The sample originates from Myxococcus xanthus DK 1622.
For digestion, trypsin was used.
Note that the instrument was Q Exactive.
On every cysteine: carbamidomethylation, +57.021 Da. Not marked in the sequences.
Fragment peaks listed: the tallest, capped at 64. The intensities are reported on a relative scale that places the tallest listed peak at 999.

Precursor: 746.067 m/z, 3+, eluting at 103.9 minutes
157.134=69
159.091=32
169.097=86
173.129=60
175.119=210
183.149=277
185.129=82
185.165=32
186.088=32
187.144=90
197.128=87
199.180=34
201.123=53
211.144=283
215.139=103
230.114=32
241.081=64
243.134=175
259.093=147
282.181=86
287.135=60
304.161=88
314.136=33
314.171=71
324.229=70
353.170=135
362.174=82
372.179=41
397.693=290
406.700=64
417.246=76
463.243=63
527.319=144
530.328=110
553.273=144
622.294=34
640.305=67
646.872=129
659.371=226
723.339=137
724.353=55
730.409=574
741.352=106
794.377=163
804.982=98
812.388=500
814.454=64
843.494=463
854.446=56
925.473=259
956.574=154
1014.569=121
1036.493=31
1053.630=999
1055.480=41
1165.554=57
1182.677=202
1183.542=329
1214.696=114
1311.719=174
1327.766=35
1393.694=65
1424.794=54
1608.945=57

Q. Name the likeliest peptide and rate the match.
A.
- HGTSGLSTALEEPLIAELIER - confident, 99%

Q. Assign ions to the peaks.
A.
* 175.119 = y_1
* 304.161 = y_2
* 417.246 = y_3
* 530.328 = y_4
* 659.371 = y_5
* 730.409 = y_6
* 843.494 = y_7
* 956.574 = y_8
* 1053.630 = y_9
* 527.319 = y_9^2+
* 1182.677 = y_10
* 1311.719 = y_11
* 1424.794 = y_12
* 553.273 = b_6
* 640.305 = b_7
* 741.352 = b_8
* 812.388 = b_9
* 406.700 = b_9^2+
* 925.473 = b_10
* 463.243 = b_10^2+
* 1393.694 = b_14
* 287.135 = y_2-17
* 622.294 = b_7-18
* 723.339 = b_8-18
* 362.174 = b_8-18^2+
* 794.377 = b_9-18
* 397.693 = b_9-18^2+
* 1165.554 = b_12-18
* 157.134 = AL-28 internal
* 173.129 = LS-28 internal
* 183.149 = PL-28 internal
* 185.129 = AL internal
* 201.123 = LS internal
* 211.144 = PL internal
* 241.081 = EE-18 internal
* 243.134 = LE internal
* 259.093 = EE internal
* 314.171 = ALE internal
* 324.229 = PLI internal
* 372.179 = LEE internal
Probable co-eluting peptide: LTANTQPAILTVSLAAHAVFAK (3+), giving b_2 215.139, y_8 814.454, y_10 1014.569, y_12 1214.696, y_13 1327.766, y_16 1608.945